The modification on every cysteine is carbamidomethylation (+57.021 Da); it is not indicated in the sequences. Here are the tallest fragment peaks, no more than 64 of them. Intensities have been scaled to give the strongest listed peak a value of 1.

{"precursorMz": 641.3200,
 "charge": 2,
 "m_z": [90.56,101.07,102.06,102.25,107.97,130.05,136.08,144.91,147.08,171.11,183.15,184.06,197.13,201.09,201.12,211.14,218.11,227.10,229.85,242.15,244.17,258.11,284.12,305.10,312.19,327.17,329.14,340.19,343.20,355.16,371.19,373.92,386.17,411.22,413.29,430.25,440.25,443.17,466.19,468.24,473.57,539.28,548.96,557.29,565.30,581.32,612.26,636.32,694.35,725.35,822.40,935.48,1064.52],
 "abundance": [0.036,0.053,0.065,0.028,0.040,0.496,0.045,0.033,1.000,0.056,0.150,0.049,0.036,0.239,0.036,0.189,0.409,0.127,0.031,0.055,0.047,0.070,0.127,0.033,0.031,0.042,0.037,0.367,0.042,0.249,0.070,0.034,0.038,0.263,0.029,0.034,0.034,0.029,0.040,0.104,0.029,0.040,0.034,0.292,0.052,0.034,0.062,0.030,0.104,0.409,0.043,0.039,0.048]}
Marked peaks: 101.07 -> immonium Q, 102.06 -> immonium E, 130.05 -> y1-17, 147.08 -> y1, 171.11 -> b2, 183.15 -> internal PL-28, 201.09 -> y2-17, 211.14 -> internal PL, 218.11 -> y2, 227.10 -> internal EP, 242.15 -> b3, 258.11 -> internal GAE, 284.12 -> internal PEG, 329.14 -> y3-18, 340.19 -> internal PLE, 343.20 -> a4, 355.16 -> internal GAEP, 371.19 -> b4, 411.22 -> internal APLE, 440.25 -> a5, 468.24 -> b5, 539.28 -> y5-18, 557.29 -> y5, 565.30 -> internal PEGAPL, 725.35 -> b8, 822.40 -> b9, 935.48 -> b10, 1064.52 -> b11
Top hit: IGAEPEGAPLEAQ, probability 0.99
Chemical formula: C55H88N14O21
Calculated mass: 1280.6248 Da
Protein match: Catalase-peroxidase (katG, A0A2J8CR15)
Measured neutral mass: 1280.625 Da
Order taken from the database: I1-G2, E6-A8

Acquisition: The material is from Verticillium dahliae JR2. Sample conditions: strain: JR2; material: mycelium; medium: potato dextrose medium; time: 72 h growth; extract: GFP-Trap affinity pull-down. Protease: trypsin. Instrument used: Q Exactive HF. Fragments with a clear isotope pattern were recalculated as singly charged ions.